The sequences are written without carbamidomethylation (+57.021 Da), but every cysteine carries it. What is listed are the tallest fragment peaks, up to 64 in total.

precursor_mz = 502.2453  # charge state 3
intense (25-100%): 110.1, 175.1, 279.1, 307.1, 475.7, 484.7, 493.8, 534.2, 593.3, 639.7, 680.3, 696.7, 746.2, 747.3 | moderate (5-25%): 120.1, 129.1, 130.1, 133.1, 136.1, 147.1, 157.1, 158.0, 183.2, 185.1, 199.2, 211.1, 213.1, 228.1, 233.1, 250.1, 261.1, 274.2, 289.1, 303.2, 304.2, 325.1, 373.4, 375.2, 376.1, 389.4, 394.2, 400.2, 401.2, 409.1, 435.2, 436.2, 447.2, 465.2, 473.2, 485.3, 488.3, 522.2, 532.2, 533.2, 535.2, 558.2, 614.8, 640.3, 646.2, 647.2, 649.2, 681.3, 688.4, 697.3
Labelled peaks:
* 136.1 = imm(Y)
* 157.1 = y1-H2O
* 175.1 = y1
* 211.1 = b2-NH3
* 228.1 = b2
* 274.2 = b4 2+
* 304.2 = y2
* 435.2 = y3
* 534.2 = y4
* 639.7 = y10 2+
* 649.2 = y5
* 696.7 = y11 2+
* 746.2 = y6
Candidate peptides:
* LNYRPDPDVMER: very strong
PTMs: none
Elemental formula: C64H101N19O21S
Calculated mass: 1503.7140 Da
Intensity explained: 22%
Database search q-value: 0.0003
Protein match: Uncharacterized protein (SPN3US_0113, G5DEK6)
Residues: 123-134
Protein's organism: Salmonella phage
Measured neutral mass: 1503.714 Da

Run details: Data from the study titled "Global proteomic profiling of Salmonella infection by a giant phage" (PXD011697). The sample is from Salmonella phage SPN3US. Conditions of this sample: material: cells; medium: M9CA medium with glucose. Proteins were digested with trypsin. The spectra were recorded on Orbitrap Fusion Lumos. Fragments were measured at unit resolution, so match them within 0.5 m/z.